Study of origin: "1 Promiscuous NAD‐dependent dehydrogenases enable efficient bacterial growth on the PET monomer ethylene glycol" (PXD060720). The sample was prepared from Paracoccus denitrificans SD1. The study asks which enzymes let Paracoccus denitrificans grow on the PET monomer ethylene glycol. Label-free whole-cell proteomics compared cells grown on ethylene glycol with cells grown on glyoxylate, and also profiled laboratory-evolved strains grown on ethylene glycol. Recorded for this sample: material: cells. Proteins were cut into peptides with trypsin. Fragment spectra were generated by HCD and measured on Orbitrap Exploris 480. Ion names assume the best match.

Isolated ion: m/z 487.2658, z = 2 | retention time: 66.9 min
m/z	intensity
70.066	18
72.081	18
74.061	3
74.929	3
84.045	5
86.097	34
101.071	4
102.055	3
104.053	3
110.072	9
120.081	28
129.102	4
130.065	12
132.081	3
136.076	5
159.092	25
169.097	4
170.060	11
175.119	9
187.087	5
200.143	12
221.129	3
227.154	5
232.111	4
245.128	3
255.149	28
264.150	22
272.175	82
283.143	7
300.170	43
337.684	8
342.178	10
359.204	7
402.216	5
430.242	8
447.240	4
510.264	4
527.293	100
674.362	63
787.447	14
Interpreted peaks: 175.12 y1 +R; 359.20 y3 +PS; 430.24 y4 +A; 527.29 y5 +P; 264.15 y5++; 674.36 y6 +F; 337.68 y6++; 787.45 y7 +L; 300.17 b2 +WL; 447.24 b3 +F; 342.18 y3-NH3; 510.26 y5-NH3; 272.18 a2; 169.10 int PA; 245.13 int FP; 70.07 immonium P; 86.10 immonium L/I; 120.08 immonium F; 159.09 immonium W
Candidate: WLFPAPSR - 99%
Precursor mass error: -1.1 ppm
Bonds covered: 6 of 7
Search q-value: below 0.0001
Organism: Paracoccus denitrificans
Measured neutral mass: 972.517 Da
Residues whose order the peaks leave open: P6-S7